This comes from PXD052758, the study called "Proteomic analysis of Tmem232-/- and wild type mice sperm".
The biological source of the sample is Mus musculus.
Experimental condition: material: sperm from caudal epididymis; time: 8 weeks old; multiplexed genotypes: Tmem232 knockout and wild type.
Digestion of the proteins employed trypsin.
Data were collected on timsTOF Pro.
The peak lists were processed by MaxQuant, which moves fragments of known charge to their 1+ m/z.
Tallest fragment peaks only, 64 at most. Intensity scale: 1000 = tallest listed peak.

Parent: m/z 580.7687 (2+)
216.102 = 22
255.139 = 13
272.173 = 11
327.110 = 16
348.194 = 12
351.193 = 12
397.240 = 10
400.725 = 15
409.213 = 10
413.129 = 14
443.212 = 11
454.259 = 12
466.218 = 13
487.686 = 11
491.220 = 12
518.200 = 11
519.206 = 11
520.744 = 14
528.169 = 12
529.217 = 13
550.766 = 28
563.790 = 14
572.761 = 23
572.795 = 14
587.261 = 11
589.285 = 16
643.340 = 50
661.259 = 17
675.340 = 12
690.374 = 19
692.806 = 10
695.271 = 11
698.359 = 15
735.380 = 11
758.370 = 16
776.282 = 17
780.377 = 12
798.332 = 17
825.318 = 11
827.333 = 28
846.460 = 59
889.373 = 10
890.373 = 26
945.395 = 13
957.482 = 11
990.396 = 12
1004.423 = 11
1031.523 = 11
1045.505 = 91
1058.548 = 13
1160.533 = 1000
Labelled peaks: 272.173 is y(2) +PR; 643.340 is y(5) +EEI; 758.370 is y(6) +D; 1045.505 is y(8) +MR; 518.200 is b(4); 776.282 is b(6) +EE; 889.373 is b(7) +I; 1160.533 is precursor
Ranking:
1) DMRDEEIPR, probability 90%
PTMs: none
Theoretical neutral mass: 1159.5292 Da
Backbone bonds with an ion: 5 of 8
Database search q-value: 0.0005
Taxon: Mus musculus
Order taken from the database: M2-R3, P8-R9